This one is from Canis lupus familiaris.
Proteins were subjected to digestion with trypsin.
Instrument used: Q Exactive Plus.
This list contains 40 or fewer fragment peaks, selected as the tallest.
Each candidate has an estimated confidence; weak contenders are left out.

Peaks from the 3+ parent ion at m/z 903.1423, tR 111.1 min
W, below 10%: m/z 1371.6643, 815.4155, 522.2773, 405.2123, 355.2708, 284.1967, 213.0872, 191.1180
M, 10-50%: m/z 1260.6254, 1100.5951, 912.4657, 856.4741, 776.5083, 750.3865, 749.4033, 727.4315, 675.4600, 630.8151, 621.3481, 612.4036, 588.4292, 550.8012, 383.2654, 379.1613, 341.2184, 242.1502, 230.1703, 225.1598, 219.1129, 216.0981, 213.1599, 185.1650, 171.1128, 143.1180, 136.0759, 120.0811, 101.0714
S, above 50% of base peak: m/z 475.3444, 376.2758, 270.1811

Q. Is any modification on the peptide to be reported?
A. Yes, it bears carbamidomethylation on C14 and a TMT 6/10/11-plex tag on K21.

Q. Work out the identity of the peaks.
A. y1 at 376.28; y2 at 475.34; y3 at 612.40; y4 at 727.43; y5 at 856.47; y7 at 1100.60; y7++ at 550.80; y8 at 1260.63; y8++ at 630.82; y11++ at 815.42; b2 at 171.11; b3 at 270.18; b4 at 383.27; y9-NH3 at 1371.66; a2 at 143.12; a4 at 355.27; internal-LV-CO at 185.17; internal-AF-CO at 191.12; internal-LV at 213.16; internal-SQ at 216.10; internal-AF at 219.11; internal-LQ at 242.15; internal-LVA at 284.20; internal-SQY at 379.16; internal-QYL at 405.21; Q immonium at 101.07; F immonium at 120.08; Y immonium at 136.08; intact tag at 230.17

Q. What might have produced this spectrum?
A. GLVLVAFSQYLQQC(cam)PFEDHVK(tmt)
Assignment confidence: 99%

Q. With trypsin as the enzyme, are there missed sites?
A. Zero.

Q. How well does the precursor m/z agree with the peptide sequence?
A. Calculation gives m/z 903.1420, hence an error of +0.3 ppm.

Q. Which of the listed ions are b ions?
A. b2, b3 and b4.